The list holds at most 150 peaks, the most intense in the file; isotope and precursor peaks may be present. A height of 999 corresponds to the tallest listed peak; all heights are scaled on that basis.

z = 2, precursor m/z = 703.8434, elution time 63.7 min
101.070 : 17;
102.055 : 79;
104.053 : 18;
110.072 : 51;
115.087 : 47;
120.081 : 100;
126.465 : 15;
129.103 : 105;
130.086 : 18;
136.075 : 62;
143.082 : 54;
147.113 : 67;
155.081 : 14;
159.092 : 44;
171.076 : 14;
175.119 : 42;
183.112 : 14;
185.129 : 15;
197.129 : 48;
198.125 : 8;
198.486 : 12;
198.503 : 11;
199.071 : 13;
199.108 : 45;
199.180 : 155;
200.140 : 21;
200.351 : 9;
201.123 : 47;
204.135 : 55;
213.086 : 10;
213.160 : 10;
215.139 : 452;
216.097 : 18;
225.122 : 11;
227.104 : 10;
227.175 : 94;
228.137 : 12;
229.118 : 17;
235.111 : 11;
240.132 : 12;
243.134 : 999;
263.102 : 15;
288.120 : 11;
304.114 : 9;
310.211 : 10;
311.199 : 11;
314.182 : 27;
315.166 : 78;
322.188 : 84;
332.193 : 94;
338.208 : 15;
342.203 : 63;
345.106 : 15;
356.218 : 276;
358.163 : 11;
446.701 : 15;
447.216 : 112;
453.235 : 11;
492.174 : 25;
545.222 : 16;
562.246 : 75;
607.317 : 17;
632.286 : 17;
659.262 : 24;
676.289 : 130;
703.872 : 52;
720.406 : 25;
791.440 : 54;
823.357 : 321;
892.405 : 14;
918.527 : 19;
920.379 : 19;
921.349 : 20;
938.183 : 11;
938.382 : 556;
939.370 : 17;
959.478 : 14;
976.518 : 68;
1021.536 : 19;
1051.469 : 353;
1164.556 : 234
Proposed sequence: LELLDFNDDQGK
How sure: 99%
Mods: none
Theoretical neutral mass: 1405.6725 Da
Precursor mass error: -0.2 ppm
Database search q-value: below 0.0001
Protein match: threonine--tRNA ligase (SMACR_03505, A0A8S8ZFC1)
Organism: Sordaria macrospora
Assignments:
- 101.070: Q immonium
- 102.055: E immonium
- 120.081: F immonium
- 129.103: y1-H2O
- 130.086: y1-NH3
- 147.113: y1
- 199.180: int. LL-CO
- 201.123: int. LD-CO
- 204.135: y2
- 215.139: a2
- 225.122: b2-H2O
- 227.175: int. LL
- 229.118: int. LD
- 243.134: b2
- 263.102: int. DF
- 314.182: y3-H2O
- 315.166: y3-NH3
- 332.193: y3
- 338.208: b3-H2O
- 342.203: int. LLD
- 345.106: int. NDD
- 356.218: b3
- 447.216: y4
- 492.174: int. DFND
- 545.222: y5-NH3
- 562.246: y5
- 659.262: y6-NH3
- 676.289: y6
- 823.357: y7
- 920.379: y8-H2O
- 921.349: y8-NH3
- 938.382: y8
- 1051.469: y9
- 1164.556: y10

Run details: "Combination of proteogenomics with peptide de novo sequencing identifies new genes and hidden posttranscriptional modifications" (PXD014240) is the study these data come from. Sample from Sordaria macrospora. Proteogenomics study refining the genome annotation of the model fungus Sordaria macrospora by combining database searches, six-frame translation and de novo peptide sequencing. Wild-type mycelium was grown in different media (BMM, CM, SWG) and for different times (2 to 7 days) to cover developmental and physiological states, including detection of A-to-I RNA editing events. Experimental condition: strain: R19027 (wild type); genotype: wild type; genome: PRJNA391581; material: mycelium; time: 7 days; medium: BMM liquid medium; method: trypsin digestion, pH 8. Proteins were proteolysed with trypsin.